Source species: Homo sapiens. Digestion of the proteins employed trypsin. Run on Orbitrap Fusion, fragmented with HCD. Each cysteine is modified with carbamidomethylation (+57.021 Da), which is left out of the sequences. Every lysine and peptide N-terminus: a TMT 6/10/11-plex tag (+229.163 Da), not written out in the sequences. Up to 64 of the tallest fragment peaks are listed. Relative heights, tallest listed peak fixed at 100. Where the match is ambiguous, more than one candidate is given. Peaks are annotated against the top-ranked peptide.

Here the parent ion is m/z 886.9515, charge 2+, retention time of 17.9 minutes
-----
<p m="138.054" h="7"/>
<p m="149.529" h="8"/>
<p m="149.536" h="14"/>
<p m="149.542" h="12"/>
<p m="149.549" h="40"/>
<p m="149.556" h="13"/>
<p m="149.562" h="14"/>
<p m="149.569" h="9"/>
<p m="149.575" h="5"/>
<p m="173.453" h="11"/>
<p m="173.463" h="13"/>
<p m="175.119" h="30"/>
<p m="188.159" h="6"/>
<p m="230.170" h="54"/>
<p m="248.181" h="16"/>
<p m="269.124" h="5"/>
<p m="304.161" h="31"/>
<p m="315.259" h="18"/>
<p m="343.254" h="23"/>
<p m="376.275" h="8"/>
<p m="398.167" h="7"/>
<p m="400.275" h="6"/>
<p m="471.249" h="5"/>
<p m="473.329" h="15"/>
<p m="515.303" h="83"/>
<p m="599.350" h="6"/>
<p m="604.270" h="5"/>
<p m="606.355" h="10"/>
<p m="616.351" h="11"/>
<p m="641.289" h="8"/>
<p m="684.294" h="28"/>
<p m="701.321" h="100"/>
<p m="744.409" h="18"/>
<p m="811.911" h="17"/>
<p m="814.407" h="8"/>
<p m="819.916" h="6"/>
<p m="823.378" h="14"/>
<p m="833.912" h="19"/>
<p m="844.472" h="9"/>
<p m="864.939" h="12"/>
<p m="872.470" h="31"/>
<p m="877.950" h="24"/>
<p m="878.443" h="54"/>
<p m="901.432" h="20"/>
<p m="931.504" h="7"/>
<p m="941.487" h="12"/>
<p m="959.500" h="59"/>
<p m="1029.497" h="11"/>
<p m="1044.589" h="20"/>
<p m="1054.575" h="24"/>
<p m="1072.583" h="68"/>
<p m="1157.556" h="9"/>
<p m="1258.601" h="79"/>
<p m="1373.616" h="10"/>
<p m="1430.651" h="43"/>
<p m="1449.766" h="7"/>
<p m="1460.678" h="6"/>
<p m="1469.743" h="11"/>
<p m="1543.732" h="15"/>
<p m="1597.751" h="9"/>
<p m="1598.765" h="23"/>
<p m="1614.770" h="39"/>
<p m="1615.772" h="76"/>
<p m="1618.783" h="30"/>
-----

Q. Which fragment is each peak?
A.
175.119	y1 +R
304.161	y2 +E
604.270	y5 +GNE
701.321	y6 +P
814.407	y7 +I
901.432	y8 +S
1029.497	y9 +Q
1157.556	y10 +Q
1258.601	y11 +T
1430.651	y13 +GD
343.254	b1 +L
400.275	b2 +G
515.303	b3 +D
616.351	b4 +T
744.409	b5 +Q
872.470	b6 +Q
959.500	b7 +S
1072.583	b8 +I
1469.743	b12
684.294	y6-NH3
941.487	b7-H2O
1054.575	b8-H2O
315.259	a1
844.472	a6
931.504	a7
1044.589	a8
877.950	precursor-H2O^2
878.443	precursor-NH3^2
269.124	internal-PGN
398.167	internal-PGNE
230.170	intact tag

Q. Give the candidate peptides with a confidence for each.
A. LGDTQQSIPGNEER
Est. probability: 99%
Not ruled out: none close

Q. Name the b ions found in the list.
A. b1, b2, b3, b4, b5, b6, b7, b8 and b12.

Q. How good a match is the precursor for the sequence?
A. Calculated m/z 886.9524 implies an error of -1.1 ppm.